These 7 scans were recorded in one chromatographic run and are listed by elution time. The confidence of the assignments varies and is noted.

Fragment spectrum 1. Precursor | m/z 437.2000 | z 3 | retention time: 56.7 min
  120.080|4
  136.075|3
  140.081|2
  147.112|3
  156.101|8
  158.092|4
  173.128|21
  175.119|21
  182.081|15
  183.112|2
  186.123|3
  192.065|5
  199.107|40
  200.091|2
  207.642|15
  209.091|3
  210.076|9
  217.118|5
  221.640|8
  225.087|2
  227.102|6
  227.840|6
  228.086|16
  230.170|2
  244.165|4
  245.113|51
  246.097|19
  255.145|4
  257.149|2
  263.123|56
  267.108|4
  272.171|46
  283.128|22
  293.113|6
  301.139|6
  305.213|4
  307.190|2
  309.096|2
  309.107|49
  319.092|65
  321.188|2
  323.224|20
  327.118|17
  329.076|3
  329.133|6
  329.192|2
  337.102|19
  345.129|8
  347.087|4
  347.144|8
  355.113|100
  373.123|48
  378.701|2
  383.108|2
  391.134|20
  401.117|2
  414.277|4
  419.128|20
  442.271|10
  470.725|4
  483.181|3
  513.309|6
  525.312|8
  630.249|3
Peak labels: 175.119 = y1; 272.171 = y2; 442.271 = b1; 221.640 = b1++; 513.309 = b2; 321.188 = b3++; 378.701 = b4++; 158.092 = y1-NH3; 255.145 = y2-NH3; 470.725 = b6-H3PO4++; 414.277 = a1; 305.213 = whole tag
Sequence: (tmtpro)-HAQDS(ph)DPR (very likely, 90%)
Mods: a TMTpro tag on the N-terminus and phosphorylation on S5; Source protein: Cell division cycle-associated protein 3 (CDCA3, Q99618)

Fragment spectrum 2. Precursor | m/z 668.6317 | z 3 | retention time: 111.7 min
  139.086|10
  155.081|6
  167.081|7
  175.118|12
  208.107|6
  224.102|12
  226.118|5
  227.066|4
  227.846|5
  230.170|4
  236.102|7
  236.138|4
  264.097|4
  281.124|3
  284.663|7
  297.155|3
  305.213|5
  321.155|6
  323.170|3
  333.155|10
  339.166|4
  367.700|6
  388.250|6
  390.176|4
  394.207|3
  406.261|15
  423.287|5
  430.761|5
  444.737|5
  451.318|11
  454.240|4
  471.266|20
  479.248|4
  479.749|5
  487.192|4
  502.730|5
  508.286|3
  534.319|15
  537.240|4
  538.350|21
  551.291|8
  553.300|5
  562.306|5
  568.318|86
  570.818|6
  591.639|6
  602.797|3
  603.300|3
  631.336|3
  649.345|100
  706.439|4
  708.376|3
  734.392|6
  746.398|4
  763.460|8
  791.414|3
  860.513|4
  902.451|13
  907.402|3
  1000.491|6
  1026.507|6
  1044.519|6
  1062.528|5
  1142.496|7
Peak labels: 175.118 = y1; 471.266 = y4; 236.138 = y4++; 568.318 = y5; 284.663 = y5++; 907.402 = y8; 502.730 = y9++; 406.261 = b1; 534.319 = b2; 649.345 = b3; 746.398 = b4; 454.240 = y4-NH3; 551.291 = y5-NH3; 537.240 = y10-H3PO4++; 631.336 = b3-H2O; 902.451 = b6-H3PO4; 155.081 = internal-PG; 226.118 = internal-PQ; 297.155 = internal-PQA; 323.170 = internal-PPQ; 394.207 = internal-PPQA; 305.213 = whole tag
Sequence: (tmtpro)-TQDPSS(ph)PGTT(ph)PPQAR (likely, 65%) / (tmtpro)-TQDPSS(ph)PGT(ph)TPPQAR (long shot, 25%) / (tmtpro)-TQDPS(ph)SPGTT(ph)PPQAR (long shot, 5%)
Positional isomers that this scan does not fully resolve.
Source protein: Chromatin assembly factor 1 subunit B (CHAF1B, Q13112)

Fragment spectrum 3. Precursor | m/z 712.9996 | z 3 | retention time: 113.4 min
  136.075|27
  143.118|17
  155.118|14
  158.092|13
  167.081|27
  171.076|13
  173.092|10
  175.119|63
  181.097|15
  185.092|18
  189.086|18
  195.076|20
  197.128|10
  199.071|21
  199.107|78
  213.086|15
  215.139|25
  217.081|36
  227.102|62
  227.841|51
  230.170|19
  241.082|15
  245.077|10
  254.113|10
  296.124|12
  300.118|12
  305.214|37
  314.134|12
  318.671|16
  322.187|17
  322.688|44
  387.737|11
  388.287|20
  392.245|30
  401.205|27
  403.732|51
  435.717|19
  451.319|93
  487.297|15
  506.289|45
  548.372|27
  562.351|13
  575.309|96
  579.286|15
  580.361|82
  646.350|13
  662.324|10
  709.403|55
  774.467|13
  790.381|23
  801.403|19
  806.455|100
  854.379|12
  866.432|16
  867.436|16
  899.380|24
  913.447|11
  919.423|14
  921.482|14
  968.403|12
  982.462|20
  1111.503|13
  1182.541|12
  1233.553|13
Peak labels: 451.319 = y1; 580.361 = y2; 709.403 = y3; 806.455 = y4; 403.732 = y4++; 921.482 = y5; 392.245 = b1; 506.289 = b2; 899.380 = b5; 562.351 = y2-H2O; 575.309 = b3-H3PO4; 801.403 = b5-H3PO4; 968.403 = b6-H2O; 1233.553 = b9-H3PO4; 296.124 = internal-PES-H2O; 314.134 = internal-PES; 305.214 = whole tag
Sequence: (tmtpro)-SNS(ph)PESETDPEEK(tmtpro) (near certain, 99%)
Mods: a TMTpro tag on the N-terminus, phosphorylation on S3 and a TMTpro tag on K13; Source protein: Pre-mRNA-processing factor 40 homolog B (PRPF40B, Q6NWY9)

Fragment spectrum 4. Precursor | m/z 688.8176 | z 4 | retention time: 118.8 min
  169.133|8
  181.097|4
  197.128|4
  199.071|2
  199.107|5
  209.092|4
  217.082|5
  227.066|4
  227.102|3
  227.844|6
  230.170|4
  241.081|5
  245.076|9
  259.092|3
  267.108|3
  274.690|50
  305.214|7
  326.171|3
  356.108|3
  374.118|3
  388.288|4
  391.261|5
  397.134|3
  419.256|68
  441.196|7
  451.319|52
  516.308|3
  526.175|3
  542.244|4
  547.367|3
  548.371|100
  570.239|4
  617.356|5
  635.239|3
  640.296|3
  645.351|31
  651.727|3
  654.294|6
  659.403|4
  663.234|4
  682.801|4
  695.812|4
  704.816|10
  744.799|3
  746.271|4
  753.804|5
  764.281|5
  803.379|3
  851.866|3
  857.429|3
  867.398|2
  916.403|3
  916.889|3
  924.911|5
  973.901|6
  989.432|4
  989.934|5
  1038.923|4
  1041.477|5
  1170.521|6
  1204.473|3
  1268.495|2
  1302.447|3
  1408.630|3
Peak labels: 451.319 = y1; 548.371 = y2; 274.690 = y2++; 419.256 = b1; 516.308 = b2; 645.351 = b3; 857.429 = b5; 1268.495 = b8; 753.804 = b10++; 851.866 = b12++; 973.901 = b14++; 659.403 = y3-H2O; 1041.477 = b7-H3PO4; 1170.521 = b8-H3PO4; 654.294 = b9-H3PO4++; 1408.630 = b10-H3PO4; 704.816 = b10-H3PO4++; 744.799 = b10-H2O++; 867.398 = b13-H3PO4++; 924.911 = b14-H3PO4++; 989.432 = b15-H3PO4++; 391.261 = a1; 617.356 = a3; 169.133 = internal-PV-CO; 181.097 = internal-TP-H2O; 197.128 = internal-PV; 199.107 = internal-TP; 209.092 = internal-PE-H2O; 217.082 = internal-DE-CO; 227.066 = internal-DE-H2O; 227.102 = internal-PE; 241.081 = internal-EE-H2O; 245.076 = internal-DE; 259.092 = internal-EE; 267.108 = internal-EH; 326.171 = internal-PVE; 356.108 = internal-EDE-H2O; 374.118 = internal-EDE; 441.196 = internal-PVED; 570.239 = internal-PVEDE; 305.214 = whole tag; 989.934 = b15-H3PO4++ 13C
Sequence: (tmtpro)-NPEPDS(ph)DEHTPVEDEEPK(tmtpro) (near certain, 99%)
Mods: a TMTpro tag on the N-terminus, phosphorylation on S6 and a TMTpro tag on K18; Source protein: NF-kappa-B-activating protein (NKAP, Q8N5F7)

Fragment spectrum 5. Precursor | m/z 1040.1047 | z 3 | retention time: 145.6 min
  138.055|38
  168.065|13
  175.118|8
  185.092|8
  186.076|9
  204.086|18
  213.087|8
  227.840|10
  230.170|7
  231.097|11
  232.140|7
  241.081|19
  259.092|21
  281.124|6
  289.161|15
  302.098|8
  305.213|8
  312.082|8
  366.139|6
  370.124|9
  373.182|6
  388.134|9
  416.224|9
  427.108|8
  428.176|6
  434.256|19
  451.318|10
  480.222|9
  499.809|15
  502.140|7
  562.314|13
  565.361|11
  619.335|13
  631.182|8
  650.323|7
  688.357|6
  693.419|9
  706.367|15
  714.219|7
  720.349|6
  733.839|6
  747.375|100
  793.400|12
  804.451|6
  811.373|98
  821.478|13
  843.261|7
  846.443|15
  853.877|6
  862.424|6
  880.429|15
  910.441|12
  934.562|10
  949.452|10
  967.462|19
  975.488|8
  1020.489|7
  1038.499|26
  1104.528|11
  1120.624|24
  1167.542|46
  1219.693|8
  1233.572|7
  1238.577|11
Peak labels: 175.118 = y1; 232.140 = y2; 480.222 = y4; 811.373 = y7; 910.441 = y8; 434.256 = b1; 562.314 = b2; 619.335 = b3; 706.367 = b4; 793.400 = b5; 880.429 = b6; 967.462 = b7; 1038.499 = b8; 1167.542 = b9; 1238.577 = b10; 416.224 = y4-CH4SO; 650.323 = y6-CH4SO; 747.375 = y7-CH4SO; 846.443 = y8-CH4SO; 975.488 = y9-CH4SO; 1104.528 = y10-CH4SO; 1233.572 = y11-CH4SO; 688.357 = b4-H2O; 862.424 = b6-H2O; 949.452 = b7-H2O; 1020.489 = b8-H2O; 370.124 = internal-EEE-H2O; 388.134 = internal-EEE; 305.213 = whole tag
Sequence: (tmtpro)-EQGSSSSAEAS(ph)GTEEEEEVPSFTM(ox)GR (toss-up, 50%) / (tmtpro)-EQGSSSSAEASGT(ph)EEEEEVPSFTM(ox)GR (toss-up, 50%)
Positional isomers that this scan does not fully resolve.
Source protein: PRKR-interacting protein 1 (PRKRIP1, Q9H875)

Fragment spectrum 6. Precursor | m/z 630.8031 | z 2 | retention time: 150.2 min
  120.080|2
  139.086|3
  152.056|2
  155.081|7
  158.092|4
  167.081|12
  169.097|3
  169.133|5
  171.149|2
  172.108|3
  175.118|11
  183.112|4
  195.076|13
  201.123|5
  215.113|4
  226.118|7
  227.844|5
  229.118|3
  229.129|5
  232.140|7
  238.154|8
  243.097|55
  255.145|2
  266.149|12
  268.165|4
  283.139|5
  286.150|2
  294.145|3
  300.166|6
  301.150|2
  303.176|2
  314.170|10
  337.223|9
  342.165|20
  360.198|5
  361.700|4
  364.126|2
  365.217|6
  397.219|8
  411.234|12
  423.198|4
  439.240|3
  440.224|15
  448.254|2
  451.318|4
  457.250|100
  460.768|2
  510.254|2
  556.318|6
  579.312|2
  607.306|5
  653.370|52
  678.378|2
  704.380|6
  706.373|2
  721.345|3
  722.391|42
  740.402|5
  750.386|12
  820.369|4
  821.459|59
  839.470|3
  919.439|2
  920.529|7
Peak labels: 175.118 = y1; 232.140 = y2; 303.176 = y3; 360.198 = y4; 457.250 = y5; 556.318 = y6; 653.370 = y7; 820.369 = y8; 919.439 = y9; 243.097 = b2; 342.165 = b3; 158.092 = y1-NH3; 215.113 = y2-NH3; 286.150 = y3-NH3; 440.224 = y5-NH3; 722.391 = y8-H3PO4; 361.700 = y8-H3PO4++; 821.459 = y9-H3PO4; 411.234 = y9-H3PO4++; 920.529 = y10-H3PO4; 460.768 = y10-H3PO4++; 510.254 = b5-H3PO4; 607.306 = b6-H3PO4; 706.373 = b7-H3PO4; 314.170 = a3; 155.081 = internal-PG; 201.123 = internal-EV-CO; 226.118 = internal-PGA; 229.118 = internal-EV; 283.139 = internal-PGAG; 364.126 = internal-VS(ph)P
Sequence: (ac)-AEVVS(ph)PVPGAGR (near certain, 99%)
Mods: acetylation on the N-terminus and phosphorylation on S5; Source protein: Isoform 3 of Histone acetyltransferase KAT5 (KAT5, Q92993-3)

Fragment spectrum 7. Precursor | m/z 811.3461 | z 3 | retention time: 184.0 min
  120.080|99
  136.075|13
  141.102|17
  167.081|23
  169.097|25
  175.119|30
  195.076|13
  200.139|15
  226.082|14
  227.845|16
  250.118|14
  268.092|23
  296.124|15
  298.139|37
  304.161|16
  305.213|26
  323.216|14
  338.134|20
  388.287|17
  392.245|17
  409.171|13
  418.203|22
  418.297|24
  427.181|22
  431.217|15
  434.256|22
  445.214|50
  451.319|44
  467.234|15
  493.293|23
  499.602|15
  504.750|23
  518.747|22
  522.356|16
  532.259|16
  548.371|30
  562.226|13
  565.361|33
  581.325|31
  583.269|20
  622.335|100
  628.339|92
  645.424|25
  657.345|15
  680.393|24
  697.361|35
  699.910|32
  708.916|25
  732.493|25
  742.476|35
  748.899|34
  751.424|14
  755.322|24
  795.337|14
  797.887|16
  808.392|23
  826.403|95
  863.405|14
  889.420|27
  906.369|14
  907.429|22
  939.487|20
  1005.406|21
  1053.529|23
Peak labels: 175.119 = y1; 304.161 = y2; 418.203 = y3; 628.339 = y5; 795.337 = y6; 392.245 = b1; 493.293 = b2; 622.335 = b3; 1005.406 = b6; 697.361 = y6-H3PO4; 826.403 = y7-H3PO4; 906.369 = y7-H2O; 939.487 = y8-H3PO4; 1053.529 = y9-H3PO4; 907.429 = b6-H3PO4; 120.080 = immonium F; 305.213 = whole tag
Sequence: (tmtpro)-STETS(ph)DFENIES(ph)PLNER (toss-up, 55%) / (tmtpro)-STET(ph)SDFENIES(ph)PLNER (toss-up, 40%)
Positional isomers that this scan does not fully resolve.
Source protein: Ubiquitin carboxyl-terminal hydrolase 47 (USP47, Q96K76)

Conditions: Species: Homo sapiens. Conditions of this sample: method: TMTpro 18-plex, Orbitrap HCD MS2. Digestion of the proteins employed trypsin. Acquired with HCD fragmentation.